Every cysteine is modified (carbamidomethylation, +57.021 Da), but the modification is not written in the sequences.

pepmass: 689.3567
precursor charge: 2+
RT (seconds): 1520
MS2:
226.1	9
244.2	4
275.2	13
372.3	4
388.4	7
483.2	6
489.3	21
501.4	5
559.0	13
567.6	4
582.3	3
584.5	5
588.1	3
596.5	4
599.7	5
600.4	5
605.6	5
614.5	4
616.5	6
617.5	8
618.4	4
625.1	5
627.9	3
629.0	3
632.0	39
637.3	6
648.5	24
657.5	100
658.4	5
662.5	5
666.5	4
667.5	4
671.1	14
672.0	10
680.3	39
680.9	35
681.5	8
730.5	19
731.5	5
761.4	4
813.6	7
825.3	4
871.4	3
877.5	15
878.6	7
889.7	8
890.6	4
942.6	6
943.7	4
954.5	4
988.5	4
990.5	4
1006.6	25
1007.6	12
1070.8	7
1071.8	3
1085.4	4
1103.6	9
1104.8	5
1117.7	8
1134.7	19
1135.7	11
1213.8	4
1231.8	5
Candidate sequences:
1. DKQEM[Oxidation]LQTIGAK, probability 0.99
PTMs: oxidation on M5 | Molecular formula: C57H100N16O21S | Precursor mass error: +1.4 ppm | Cleavages seen: 10 of 11 | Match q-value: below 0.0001 | Order not shown by the fragments: G10-A11
Interpreted peaks: 226.1 [b2-H2O] | 244.2 [b2] | 275.2 [y3] | 372.3 [b3] | 388.4 [y4] | 483.2 [b4-H2O] | 489.3 [y5] | 501.4 [b4] | 559.0 [y10-H2O 2+] | 600.4 [y6-NH3] | 617.5 [y6] | 618.4 [y6 M+1] | 632.0 [y11 2+] | 648.5 [b5] | 680.3 [precursor-H2O 2+] | 730.5 [y7] | 731.5 [y7 M+1] | 761.4 [b6] | 871.4 [b7-H2O] | 877.5 [y8] | 878.6 [y8 M+1] | 988.5 [y9-H2O] | 990.5 [b8] | 1006.6 [y9] | 1007.6 [y9 M+1] | 1103.6 [b9] | 1104.8 [b9 M+1] | 1117.7 [y10-NH3] | 1134.7 [y10] | 1135.7 [y10 M+1] | 1213.8 [b11-H2O] | 1231.8 [b11]

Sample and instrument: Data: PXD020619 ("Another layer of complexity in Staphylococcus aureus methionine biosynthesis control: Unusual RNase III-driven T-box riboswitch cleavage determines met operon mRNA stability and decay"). Sample source (organism): Staphylococcus aureus subsp. aureus str. Newman. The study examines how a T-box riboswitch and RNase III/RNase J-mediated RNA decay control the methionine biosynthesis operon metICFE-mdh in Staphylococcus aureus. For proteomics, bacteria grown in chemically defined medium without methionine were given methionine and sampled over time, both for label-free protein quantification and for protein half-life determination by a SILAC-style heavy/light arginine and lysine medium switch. Sample details: strain: Newman; material: cells; medium: chemically defined medium without methionine; treatment: methionine addition after methionine deprivation; dose: 10 mM methionine; time: 60 min after methionine addition; method: Orbitrap Elite, label-free. Digested with trypsin. Fragmentation mode: CID. Expect fragment mass errors of up to 0.5 m/z.